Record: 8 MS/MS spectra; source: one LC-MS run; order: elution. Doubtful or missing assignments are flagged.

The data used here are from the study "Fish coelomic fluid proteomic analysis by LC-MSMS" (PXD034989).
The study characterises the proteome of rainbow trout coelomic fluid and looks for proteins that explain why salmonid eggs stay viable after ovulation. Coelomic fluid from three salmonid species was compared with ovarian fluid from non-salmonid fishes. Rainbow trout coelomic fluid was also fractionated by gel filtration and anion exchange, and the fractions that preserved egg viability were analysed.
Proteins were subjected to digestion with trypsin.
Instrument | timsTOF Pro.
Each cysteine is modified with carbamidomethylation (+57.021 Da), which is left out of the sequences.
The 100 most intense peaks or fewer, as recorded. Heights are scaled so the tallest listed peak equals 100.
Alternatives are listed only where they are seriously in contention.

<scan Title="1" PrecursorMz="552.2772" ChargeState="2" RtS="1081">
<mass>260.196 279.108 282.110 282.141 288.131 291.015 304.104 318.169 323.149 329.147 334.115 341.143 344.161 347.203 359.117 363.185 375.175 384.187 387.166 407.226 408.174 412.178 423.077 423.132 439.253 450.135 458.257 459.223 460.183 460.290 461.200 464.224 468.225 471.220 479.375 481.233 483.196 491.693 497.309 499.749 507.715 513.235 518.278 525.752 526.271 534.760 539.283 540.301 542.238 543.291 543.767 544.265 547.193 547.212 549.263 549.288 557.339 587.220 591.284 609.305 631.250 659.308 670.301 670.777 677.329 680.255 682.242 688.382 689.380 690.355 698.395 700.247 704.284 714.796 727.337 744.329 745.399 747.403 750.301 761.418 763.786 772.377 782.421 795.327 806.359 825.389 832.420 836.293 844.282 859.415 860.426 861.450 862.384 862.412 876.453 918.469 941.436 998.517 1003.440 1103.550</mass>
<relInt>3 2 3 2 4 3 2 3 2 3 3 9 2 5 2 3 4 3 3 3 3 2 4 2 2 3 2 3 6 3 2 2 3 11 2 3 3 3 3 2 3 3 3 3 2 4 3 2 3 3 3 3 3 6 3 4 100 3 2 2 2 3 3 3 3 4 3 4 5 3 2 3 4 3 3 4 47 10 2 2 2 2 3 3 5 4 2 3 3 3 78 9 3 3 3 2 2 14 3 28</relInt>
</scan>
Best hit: DKDGMPLTAR [secure]
Precursor error: -3.8 ppm; Observed mass: 1102.540 Da
Fragment annotation: b3-H2O = 341.143 | y3 = 347.203 | y4 = 460.290 | p-NH3 2+ = 543.767 | p-NH3 2+ isotope = 544.265 | b5 = 547.212 | y5 = 557.339 | y6 = 688.382 | y7 = 745.399 | y8 = 860.426 | p = 1103.550

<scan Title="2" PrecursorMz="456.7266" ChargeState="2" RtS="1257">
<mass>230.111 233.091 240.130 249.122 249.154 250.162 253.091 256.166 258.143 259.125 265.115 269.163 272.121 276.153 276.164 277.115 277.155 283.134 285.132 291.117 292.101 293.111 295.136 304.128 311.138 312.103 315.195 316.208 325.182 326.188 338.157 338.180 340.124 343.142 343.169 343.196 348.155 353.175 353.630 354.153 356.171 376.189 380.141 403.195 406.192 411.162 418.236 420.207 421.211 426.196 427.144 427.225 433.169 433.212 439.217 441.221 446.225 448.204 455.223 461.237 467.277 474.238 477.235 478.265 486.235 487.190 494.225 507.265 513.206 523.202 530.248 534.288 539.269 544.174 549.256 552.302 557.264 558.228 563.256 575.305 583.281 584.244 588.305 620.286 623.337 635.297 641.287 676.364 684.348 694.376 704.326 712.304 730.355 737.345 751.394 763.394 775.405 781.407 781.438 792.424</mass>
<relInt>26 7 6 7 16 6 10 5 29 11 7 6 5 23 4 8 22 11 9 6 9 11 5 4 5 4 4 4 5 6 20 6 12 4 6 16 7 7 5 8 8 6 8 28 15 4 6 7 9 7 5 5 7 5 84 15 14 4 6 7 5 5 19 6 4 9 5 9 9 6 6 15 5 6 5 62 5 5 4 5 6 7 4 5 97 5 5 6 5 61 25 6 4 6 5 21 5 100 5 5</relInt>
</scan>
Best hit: MSAALYEK [secure]
Precursor error: -3.9 ppm; Observed mass: 911.439 Da
Fragment annotation: internal SAA = 230.111 | internal AAL = 256.166 | y2-H2O = 258.143 | y2-NH3 = 259.125 | internal YE-CO = 265.115 | y2 = 276.153 | internal LY = 277.155 | internal YE = 293.111 | b4-H2O = 343.142 | internal SAAL = 343.196 | y3-H2O = 421.211 | y3 = 439.217 | b5 = 474.238 | internal ALYE = 477.235 | y4-H2O = 534.288 | y4 = 552.302 | y5 = 623.337 | y6-H2O = 676.364 | y6 = 694.376 | y7-H2O = 763.394 | y7 = 781.407

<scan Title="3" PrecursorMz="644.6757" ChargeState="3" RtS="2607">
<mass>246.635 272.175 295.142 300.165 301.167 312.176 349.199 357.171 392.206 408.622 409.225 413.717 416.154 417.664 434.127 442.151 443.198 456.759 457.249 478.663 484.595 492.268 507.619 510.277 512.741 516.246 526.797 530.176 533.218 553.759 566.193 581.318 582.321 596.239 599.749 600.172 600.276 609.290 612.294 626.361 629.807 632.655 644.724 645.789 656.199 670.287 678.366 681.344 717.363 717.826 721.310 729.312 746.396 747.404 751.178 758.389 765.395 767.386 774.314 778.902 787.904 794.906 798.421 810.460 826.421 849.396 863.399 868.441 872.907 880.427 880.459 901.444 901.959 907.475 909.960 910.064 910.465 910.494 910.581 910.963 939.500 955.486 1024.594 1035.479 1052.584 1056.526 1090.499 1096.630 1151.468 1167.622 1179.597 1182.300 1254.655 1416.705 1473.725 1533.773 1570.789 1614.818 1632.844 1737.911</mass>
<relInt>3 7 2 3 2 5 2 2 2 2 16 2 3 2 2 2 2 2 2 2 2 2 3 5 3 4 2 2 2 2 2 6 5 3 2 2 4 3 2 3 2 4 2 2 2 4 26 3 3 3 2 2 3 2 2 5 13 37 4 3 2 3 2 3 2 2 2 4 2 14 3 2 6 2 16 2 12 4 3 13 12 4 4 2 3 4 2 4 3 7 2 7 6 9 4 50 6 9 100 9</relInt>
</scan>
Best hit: LWVTRPEGIDSPATPHR [secure]
Precursor error: +2.0 ppm; Observed mass: 1931.005 Da
Fragment annotation: y4-H2O 2+ = 246.635 | a2 = 272.175 | b2 = 300.165 | y2 = 312.176 | y3-NH3 = 392.206 | y3 = 409.225 | y4-H2O = 492.268 | y4 = 510.277 | b9 2+ = 526.797 | y5 = 581.318 | y5 isotope = 582.321 | y12-H2O 2+ = 629.807 | y6 = 678.366 | y14-H2O 2+ = 758.389 | y7 = 765.395 | y14 2+ = 767.386 | y8-NH3 = 863.399 | y8 = 880.427 | y16-NH3 2+ = 901.444 | y16 2+ = 909.960 | y16 2+ isotope = 910.465 | y16 2+ 2nd isotope = 910.963 | b8 = 939.500 | a9 = 1024.594 | b9 = 1052.584 | b10 = 1167.622 | b11 = 1254.655 | y14 = 1533.773 | y15-H2O = 1614.818 | y15 = 1632.844

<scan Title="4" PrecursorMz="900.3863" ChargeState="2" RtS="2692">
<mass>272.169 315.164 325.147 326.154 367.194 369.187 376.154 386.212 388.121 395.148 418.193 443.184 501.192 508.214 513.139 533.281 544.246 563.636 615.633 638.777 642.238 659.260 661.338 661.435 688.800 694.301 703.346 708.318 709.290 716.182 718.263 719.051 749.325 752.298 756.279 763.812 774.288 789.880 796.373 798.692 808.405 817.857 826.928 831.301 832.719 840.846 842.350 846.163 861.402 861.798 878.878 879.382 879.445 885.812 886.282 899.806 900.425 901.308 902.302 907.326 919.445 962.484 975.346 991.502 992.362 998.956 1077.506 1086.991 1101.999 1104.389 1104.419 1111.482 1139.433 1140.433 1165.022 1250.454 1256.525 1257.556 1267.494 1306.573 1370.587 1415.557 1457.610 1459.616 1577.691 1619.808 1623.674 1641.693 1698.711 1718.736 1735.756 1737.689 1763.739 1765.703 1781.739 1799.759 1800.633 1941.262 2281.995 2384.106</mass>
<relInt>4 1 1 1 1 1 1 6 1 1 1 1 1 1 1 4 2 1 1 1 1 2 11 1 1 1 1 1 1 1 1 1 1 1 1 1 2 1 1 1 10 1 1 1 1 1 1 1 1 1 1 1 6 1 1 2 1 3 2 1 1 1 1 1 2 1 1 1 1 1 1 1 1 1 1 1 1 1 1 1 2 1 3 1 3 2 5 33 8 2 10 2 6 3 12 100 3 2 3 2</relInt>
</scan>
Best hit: TGPSSNDDM[Oxidation]AFQFNPR [secure]
Precursor error: -0.0 ppm; Observed mass: 1798.758 Da
Fragment annotation: y2 = 272.169 | b4-H2O = 325.147 | y3-NH3 = 369.187 | y3 = 386.212 | internal PSSND = 501.192 | y4 = 533.281 | b7-NH3 = 642.238 | b7 = 659.260 | y5 = 661.338 | b8-H2O = 756.279 | y13-H2O 2+ = 763.812 | b8 = 774.288 | y6 = 808.405 | y15-H2O 2+ = 840.846 | y7 = 879.445 | y8-CH4SO = 962.484 | b10-NH3 = 975.346 | b10 = 992.362 | y9-CH4SO = 1077.506 | b11 = 1139.433 | b12-NH3 = 1250.454 | y10 = 1256.525 | b12 = 1267.494 | y11-CH4SO = 1306.573 | y11 = 1370.587 | y12 = 1457.610 | y14-CH4SO = 1577.691 | y14-H2O = 1623.674 | y14 = 1641.693 | y15 = 1698.711 | p = 1799.759

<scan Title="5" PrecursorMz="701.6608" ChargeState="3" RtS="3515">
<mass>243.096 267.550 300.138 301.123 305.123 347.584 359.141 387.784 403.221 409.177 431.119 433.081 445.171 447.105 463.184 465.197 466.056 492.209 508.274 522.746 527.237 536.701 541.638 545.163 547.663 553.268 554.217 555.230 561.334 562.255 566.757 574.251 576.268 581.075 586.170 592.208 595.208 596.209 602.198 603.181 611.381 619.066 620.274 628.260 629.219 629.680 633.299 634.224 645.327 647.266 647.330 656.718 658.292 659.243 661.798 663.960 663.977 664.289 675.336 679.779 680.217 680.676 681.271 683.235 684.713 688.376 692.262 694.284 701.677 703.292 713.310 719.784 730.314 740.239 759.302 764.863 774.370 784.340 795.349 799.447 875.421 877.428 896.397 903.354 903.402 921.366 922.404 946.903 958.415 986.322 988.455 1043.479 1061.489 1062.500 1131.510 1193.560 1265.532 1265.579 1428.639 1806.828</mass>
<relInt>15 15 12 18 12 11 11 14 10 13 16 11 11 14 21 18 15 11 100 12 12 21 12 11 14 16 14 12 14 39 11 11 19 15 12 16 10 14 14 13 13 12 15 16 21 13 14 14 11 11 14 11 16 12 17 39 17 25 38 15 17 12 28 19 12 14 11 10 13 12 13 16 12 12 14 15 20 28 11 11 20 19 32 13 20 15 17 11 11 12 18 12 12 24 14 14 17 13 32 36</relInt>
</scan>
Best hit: LPSDYVYGFGETEHPTYK [secure]
Precursor error: -1.3 ppm; Observed mass: 2101.961 Da
Fragment annotation: y4 = 508.274 | b5 = 576.268 | y11 2+ = 633.299 | y5 = 645.327 | y17 3+ = 663.960 | y17 3+ isotope = 664.289 | b6 = 675.336 | y6 = 774.370 | y7 = 875.421 | y15 2+ = 903.402 | y16 2+ = 946.903 | y9-H2O = 1043.479 | y9 = 1061.489 | y11 = 1265.579 | y12 = 1428.639

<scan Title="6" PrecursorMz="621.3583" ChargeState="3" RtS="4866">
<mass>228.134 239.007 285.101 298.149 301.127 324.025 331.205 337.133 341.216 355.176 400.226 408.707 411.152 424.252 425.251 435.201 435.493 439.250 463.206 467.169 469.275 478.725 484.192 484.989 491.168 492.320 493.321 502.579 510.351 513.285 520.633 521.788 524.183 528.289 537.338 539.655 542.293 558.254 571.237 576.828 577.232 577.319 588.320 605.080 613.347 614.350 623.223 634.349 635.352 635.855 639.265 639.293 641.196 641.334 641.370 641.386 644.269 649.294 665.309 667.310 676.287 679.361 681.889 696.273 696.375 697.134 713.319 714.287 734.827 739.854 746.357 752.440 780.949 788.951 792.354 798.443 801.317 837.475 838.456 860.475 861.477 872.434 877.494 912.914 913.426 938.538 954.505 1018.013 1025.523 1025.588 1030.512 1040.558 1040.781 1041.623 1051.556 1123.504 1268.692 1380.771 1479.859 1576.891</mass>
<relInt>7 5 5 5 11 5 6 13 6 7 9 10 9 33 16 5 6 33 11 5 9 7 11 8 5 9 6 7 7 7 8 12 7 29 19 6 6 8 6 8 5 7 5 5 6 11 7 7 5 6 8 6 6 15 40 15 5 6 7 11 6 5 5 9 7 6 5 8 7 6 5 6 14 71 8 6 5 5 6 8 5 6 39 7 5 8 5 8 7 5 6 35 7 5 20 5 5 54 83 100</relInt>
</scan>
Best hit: ATLPVLNIYHVLQQPR [secure]
Precursor error: -2.3 ppm; Protein: Low-density lipoprotein receptor-related protein 2 isoform X1 (si:dkey-88l16.3, A0A9R0A8Y0); Observed mass: 1861.053 Da
Fragment annotation: internal LN = 228.134 | internal YH = 301.127 | internal LNI = 341.216 | y3 = 400.226 | internal PVLN = 424.252 | y7 2+ = 439.250 | internal VLQQ = 469.275 | y4 = 528.289 | internal PVLNI = 537.338 | y9 2+ = 577.319 | y10 2+ = 634.349 | y5 = 641.370 | y13 2+ = 788.951 | y7-NH3 = 860.475 | y7-NH3 isotope = 861.477 | y7 = 877.494 | y8 = 1040.558 | y11 = 1380.771 | y12 = 1479.859 | y13 = 1576.891

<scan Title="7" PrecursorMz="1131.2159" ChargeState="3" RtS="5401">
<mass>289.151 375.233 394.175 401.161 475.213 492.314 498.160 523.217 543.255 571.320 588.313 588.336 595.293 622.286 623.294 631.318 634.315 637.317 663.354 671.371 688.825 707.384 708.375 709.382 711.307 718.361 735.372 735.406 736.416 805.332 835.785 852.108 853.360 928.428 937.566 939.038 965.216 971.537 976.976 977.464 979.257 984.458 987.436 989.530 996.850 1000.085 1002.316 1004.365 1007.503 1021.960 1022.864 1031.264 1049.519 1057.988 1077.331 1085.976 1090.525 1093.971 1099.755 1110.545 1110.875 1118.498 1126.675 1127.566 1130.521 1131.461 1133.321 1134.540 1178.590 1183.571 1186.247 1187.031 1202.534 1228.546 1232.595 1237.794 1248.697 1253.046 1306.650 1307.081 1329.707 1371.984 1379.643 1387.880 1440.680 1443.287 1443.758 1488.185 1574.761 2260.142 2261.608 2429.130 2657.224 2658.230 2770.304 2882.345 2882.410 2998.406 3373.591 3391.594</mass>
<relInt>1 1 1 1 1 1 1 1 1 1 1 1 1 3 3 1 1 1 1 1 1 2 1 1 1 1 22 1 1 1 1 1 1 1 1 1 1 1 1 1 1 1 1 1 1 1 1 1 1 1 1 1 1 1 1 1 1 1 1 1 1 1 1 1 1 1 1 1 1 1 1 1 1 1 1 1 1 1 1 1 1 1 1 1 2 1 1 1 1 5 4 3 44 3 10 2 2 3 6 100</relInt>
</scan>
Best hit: M[Oxidation]VFDLLPMQSVYPYSVEDKPECISFQPR [uncertain]
Observed mass: 3390.626 Da
Fragment annotation: b3 = 394.175 | internal PMQSV = 543.255 | b5 = 622.286 | y10 2+ = 631.318 | b6-CH4SO = 671.371 | y11 2+ = 688.825 | b6 = 735.372 | y17 2+ = 1057.988 | b23 2+ = 1379.643 | b12 = 1440.680 | b25-NH3 2+ = 1488.185 | y20 = 2429.130 | y22 = 2657.224 | y22 isotope = 2658.230 | y23 = 2770.304 | y25 = 2998.406 | p = 3391.594

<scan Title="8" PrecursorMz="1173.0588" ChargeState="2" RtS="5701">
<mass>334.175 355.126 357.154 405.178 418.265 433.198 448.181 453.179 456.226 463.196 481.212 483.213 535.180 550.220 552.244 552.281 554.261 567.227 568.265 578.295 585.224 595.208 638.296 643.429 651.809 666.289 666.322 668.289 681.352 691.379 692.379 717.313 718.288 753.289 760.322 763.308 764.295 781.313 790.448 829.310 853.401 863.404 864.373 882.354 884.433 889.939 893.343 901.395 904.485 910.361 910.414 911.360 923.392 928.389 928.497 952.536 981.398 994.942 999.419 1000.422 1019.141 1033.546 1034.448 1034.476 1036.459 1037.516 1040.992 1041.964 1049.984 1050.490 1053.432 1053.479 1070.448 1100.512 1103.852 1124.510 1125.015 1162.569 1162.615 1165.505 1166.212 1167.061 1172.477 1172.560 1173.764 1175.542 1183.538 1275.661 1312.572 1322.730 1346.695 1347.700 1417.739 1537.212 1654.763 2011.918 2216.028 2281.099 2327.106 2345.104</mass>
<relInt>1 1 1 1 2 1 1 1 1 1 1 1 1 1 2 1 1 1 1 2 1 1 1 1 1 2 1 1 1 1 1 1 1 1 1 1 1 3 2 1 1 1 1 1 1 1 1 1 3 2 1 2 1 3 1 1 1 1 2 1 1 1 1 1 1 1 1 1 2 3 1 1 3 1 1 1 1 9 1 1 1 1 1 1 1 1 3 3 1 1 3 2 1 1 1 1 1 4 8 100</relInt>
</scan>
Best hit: VFSM[Oxidation]ANDFAAIEENVLCSALK [secure]
Precursor error: -2.1 ppm; Observed mass: 2344.103 Da
Fragment annotation: b3 = 334.175 | internal DFAA = 405.178 | y4 = 418.265 | internal ANDF = 448.181 | internal FSM[Oxidation]A = 453.179 | b4-H2O = 463.196 | b4 = 481.212 | b5 = 552.244 | y5 = 578.295 | a6 = 638.296 | b6 = 666.289 | y6 = 691.379 | y6 isotope = 692.379 | b7-CH4SO = 717.313 | b7-H2O = 763.308 | b7-NH3 = 764.295 | b7 = 781.313 | y7 = 790.448 | y8 = 904.485 | b8-H2O = 910.361 | b8-H2O isotope = 911.360 | b8 = 928.389 | b9-H2O = 981.398 | b9 = 999.419 | b9 isotope = 1000.422 | y9 = 1033.546 | y19-H2O 2+ = 1040.992 | y19 2+ = 1049.984 | y19 2+ isotope = 1050.490 | b10-NH3 = 1053.432 | b10 = 1070.448 | y10 = 1162.569 | b11 = 1183.538 | y11 = 1275.661 | b12 = 1312.572 | y12 = 1346.695 | y12 isotope = 1347.700 | y13 = 1417.739 | b15 = 1654.763 | y18 = 2011.918 | p = 2345.104